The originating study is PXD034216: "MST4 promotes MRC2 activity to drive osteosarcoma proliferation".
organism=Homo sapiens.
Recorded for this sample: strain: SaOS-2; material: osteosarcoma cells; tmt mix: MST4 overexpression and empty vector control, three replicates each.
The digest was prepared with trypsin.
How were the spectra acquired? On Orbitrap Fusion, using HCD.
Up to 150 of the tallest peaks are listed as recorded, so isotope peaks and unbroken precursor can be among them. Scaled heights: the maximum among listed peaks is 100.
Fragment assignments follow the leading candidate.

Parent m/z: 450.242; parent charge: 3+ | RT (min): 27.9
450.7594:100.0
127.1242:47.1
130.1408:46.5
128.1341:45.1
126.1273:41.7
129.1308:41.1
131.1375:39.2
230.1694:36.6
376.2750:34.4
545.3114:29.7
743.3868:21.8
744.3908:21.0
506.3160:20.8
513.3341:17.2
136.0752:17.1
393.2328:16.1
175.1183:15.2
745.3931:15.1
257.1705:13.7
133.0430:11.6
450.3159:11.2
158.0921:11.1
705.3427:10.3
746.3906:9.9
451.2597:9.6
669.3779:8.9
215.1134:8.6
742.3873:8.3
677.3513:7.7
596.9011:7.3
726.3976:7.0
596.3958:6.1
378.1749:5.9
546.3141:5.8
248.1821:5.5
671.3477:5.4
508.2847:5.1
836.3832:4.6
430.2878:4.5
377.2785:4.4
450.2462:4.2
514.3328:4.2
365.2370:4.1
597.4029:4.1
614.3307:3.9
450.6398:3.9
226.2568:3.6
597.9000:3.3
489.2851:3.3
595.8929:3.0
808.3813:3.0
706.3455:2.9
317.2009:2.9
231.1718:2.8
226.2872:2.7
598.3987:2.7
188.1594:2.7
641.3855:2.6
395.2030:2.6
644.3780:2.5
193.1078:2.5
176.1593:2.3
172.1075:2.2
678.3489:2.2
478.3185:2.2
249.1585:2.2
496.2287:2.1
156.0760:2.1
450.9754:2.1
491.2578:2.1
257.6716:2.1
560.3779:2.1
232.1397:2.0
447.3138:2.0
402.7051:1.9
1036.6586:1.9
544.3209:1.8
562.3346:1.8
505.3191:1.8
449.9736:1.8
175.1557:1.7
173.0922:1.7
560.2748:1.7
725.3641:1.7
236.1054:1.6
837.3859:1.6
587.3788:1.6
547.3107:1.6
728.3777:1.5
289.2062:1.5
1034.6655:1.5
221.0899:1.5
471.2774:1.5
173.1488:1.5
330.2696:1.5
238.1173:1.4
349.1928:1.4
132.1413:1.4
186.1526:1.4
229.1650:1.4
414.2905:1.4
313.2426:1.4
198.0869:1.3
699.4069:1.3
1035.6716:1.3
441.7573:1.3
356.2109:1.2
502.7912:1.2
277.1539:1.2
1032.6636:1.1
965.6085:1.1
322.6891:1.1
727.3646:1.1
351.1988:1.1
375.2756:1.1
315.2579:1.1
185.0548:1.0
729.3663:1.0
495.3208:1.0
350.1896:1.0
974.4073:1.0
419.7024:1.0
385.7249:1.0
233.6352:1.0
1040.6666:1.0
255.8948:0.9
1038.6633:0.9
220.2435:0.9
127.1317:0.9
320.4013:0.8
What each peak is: reporter 126.1273; reporter 127.1242; reporter 127.1317; reporter 128.1341; reporter 129.1308; reporter 130.1408; reporter 131.1375; reporter M+1 132.1413; immonium C(cam) 133.0430; intact tag 230.1694; intact tag M+1 231.1718; y2++ 257.1705; y2++ M+1 257.6716; a1 289.2062; b1 317.2009; y3++ 322.6891; y1 376.2750; y1 M+1 377.2785; y4++ 402.7051; b2 430.2878; y2-H2O 495.3208; y2 513.3341; y2 M+1 514.3328; b3 545.3114; b3 M+1 546.3141; y3 644.3780; a4 677.3513; a4 M+1 678.3489; b4 705.3427; b4 M+1 706.3455; b5 836.3832; b5 M+1 837.3859
Best candidate: (tmt)-SLDC(cam)MHK(tmt)
Assignment confidence: confident, 99%
Elemental formula: C51[13C]8H99N13[15N]2O16S2 | Intensity explained: 50% | Protein: Centromere protein F (CENPF, P49454) | Location: 2677-2683 | Measured neutral mass: 1347.704 Da | Residues the ladder does not order: none